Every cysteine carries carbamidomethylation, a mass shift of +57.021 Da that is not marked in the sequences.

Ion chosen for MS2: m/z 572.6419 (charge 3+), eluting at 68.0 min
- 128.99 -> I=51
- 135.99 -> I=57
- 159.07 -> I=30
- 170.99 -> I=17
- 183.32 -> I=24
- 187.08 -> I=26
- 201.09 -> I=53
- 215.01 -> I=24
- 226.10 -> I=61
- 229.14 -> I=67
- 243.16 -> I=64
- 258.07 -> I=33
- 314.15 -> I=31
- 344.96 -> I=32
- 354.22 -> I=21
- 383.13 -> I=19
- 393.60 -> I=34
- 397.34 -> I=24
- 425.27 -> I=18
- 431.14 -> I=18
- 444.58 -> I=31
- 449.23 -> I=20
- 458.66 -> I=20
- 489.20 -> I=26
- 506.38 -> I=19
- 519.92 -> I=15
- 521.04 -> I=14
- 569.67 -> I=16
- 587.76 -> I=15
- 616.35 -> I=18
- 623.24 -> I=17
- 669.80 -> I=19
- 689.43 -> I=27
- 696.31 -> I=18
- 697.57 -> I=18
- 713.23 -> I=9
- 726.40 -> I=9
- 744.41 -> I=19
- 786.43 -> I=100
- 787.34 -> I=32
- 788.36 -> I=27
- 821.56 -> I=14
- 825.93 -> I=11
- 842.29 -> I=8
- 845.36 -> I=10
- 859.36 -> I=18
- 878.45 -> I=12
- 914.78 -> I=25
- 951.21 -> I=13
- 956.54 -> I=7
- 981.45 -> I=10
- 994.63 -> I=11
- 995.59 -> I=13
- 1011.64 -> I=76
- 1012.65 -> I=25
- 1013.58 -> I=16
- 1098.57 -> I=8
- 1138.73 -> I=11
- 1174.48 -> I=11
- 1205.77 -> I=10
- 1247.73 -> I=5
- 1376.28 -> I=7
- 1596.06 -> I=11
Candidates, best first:
  VEIEAYPKPTVQWR - 99%
Modified residues: none | Formula: C80H122N20O22 | Precursor mass error: -0.2 ppm | Intensity explained: 39% | Cleavages seen: 7 of 13 | Stretches of unproven order: V1-E2, I3-E4, P7-K8, T10-V11, Q12-R14
Ion assignments:
- 128.99 -> I=51 "?"
- 135.99 -> I=57 "imm Y"
- 159.07 -> I=30 "imm W"
- 170.99 -> I=17 "?"
- 183.32 -> I=24 "?"
- 187.08 -> I=26 "?"
- 201.09 -> I=53 "a2"
- 215.01 -> I=24 "?"
- 226.10 -> I=61 "?"
- 229.14 -> I=67 "b2"
- 243.16 -> I=64 "?"
- 258.07 -> I=33 "?"
- 314.15 -> I=31 "a3"
- 344.96 -> I=32 "?"
- 354.22 -> I=21 "?"
- 383.13 -> I=19 "?"
- 393.60 -> I=34 "?"
- 397.34 -> I=24 "?"
- 425.27 -> I=18 "?"
- 431.14 -> I=18 "?"
- 444.58 -> I=31 "?"
- 449.23 -> I=20 "?"
- 458.66 -> I=20 "?"
- 489.20 -> I=26 "y3"
- 506.38 -> I=19 "y8(2+)"
- 519.92 -> I=15 "?"
- 521.04 -> I=14 "?"
- 569.67 -> I=16 "?"
- 587.76 -> I=15 "y9(2+)"
- 616.35 -> I=18 "?"
- 623.24 -> I=17 "y10(2+)"
- 669.80 -> I=19 "?"
- 689.43 -> I=27 "y5"
- 696.31 -> I=18 "?"
- 697.57 -> I=18 "?"
- 713.23 -> I=9 "?"
- 726.40 -> I=9 "?"
- 744.41 -> I=19 "y12(2+)"
- 786.43 -> I=100 "y6"
- 787.34 -> I=32 "y6 isotope"
- 788.36 -> I=27 "?"
- 821.56 -> I=14 "?"
- 825.93 -> I=11 "?"
- 842.29 -> I=8 "?"
- 845.36 -> I=10 "?"
- 859.36 -> I=18 "?"
- 878.45 -> I=12 "?"
- 914.78 -> I=25 "?"
- 951.21 -> I=13 "?"
- 956.54 -> I=7 "?"
- 981.45 -> I=10 "?"
- 994.63 -> I=11 "?"
- 995.59 -> I=13 "?"
- 1011.64 -> I=76 "y8"
- 1012.65 -> I=25 "y8 isotope"
- 1013.58 -> I=16 "?"
- 1098.57 -> I=8 "?"
- 1138.73 -> I=11 "?"
- 1174.48 -> I=11 "?"
- 1205.77 -> I=10 "?"
- 1247.73 -> I=5 "?"
- 1376.28 -> I=7 "?"
- 1596.06 -> I=11 "?"

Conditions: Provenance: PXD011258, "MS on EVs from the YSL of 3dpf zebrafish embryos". Species: Danio rerio. Protease: trypsin. Fragmentation by HCD; spectra measured on LTQ Orbitrap. Expect fragment mass errors of up to 0.5 m/z.